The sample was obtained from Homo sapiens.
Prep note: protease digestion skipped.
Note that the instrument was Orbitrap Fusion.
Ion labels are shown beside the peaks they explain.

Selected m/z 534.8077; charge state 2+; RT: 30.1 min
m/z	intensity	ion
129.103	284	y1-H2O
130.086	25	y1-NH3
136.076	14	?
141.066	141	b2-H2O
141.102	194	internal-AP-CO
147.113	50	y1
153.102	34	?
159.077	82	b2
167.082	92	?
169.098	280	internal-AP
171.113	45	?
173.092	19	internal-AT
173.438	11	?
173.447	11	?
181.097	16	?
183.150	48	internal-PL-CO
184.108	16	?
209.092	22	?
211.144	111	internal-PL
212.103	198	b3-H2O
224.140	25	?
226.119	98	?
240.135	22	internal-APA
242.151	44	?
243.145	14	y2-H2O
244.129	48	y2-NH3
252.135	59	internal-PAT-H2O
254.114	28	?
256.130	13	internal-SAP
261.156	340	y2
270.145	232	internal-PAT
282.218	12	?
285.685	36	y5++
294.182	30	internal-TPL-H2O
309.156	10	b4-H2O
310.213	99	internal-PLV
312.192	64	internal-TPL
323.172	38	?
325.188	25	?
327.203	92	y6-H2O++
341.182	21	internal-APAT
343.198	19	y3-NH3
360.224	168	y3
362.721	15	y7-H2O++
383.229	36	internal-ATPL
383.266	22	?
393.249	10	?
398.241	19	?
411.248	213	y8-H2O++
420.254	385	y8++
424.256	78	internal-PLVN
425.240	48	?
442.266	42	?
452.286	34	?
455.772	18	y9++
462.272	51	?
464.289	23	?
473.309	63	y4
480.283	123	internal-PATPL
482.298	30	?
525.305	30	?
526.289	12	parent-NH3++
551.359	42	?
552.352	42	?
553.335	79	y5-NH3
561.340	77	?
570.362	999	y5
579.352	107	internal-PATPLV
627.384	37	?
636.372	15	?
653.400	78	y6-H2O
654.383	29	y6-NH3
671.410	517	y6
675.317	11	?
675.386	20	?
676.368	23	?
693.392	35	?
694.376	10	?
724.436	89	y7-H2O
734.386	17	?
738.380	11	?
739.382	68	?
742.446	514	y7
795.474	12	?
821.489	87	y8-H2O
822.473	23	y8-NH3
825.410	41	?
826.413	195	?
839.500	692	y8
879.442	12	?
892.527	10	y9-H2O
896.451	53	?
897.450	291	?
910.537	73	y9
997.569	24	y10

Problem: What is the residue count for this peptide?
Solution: Residue count: 11.

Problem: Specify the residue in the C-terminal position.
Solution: Lysine, i.e. K.

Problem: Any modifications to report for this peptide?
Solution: Nope.

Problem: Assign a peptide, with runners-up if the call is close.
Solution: ASAPATPLVNK
P(correct): 0.99

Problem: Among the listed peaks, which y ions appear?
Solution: y1, y2, y3, y4, y5, y6, y7, y8, y9 and y10.

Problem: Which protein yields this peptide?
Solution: Cordon-bleu protein-like 1 (COBLL1, Q53SF7), residues 255 to 265.